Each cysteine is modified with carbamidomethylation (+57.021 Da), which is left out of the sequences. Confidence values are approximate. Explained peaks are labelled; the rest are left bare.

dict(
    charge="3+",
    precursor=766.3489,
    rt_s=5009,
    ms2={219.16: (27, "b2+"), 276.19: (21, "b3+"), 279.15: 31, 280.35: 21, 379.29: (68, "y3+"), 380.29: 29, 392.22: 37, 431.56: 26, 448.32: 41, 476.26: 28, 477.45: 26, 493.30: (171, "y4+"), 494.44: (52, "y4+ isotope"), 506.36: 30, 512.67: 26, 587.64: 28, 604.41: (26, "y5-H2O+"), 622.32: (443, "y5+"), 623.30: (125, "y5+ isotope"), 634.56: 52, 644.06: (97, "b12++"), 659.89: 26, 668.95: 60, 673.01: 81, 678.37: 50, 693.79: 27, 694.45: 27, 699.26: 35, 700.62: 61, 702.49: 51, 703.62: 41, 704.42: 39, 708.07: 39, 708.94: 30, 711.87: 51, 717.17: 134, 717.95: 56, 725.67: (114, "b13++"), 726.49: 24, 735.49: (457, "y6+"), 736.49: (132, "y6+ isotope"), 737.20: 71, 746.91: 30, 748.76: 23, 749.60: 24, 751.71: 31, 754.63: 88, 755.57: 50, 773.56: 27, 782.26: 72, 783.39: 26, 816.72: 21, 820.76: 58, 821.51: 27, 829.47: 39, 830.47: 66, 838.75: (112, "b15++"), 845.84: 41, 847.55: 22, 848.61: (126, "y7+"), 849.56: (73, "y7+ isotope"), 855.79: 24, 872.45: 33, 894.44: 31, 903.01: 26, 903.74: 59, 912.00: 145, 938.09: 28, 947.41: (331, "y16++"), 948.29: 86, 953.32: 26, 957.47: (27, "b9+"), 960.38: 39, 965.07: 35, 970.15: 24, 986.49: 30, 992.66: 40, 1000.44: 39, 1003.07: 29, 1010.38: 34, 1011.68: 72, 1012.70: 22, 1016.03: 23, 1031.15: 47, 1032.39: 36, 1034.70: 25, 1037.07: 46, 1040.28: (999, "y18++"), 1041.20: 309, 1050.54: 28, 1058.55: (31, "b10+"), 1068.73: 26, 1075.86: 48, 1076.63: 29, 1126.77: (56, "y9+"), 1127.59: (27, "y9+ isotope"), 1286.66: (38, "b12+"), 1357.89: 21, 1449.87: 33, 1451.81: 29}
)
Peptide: FAGEANEESTLDYLLENFGR and a sodium ion in place of a proton (+21.982 Da), position not fixed by the fragments
Reliability: fairly confident, 90%
Organism: Trypanosoma brucei

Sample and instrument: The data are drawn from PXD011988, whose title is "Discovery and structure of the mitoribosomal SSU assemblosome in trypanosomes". Species sampled: Trypanosoma brucei brucei TREU927. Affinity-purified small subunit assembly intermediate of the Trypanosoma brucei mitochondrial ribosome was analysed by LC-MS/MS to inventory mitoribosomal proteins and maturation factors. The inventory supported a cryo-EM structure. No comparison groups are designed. Experimental condition: strain: TREU927; material: affinity-purified mitoribosomal small subunit assembly intermediate. The proteins were cleaved with trypsin. The spectra were recorded on LTQ Orbitrap Elite. Low-resolution MS/MS; allow 0.5 m/z on fragment masses.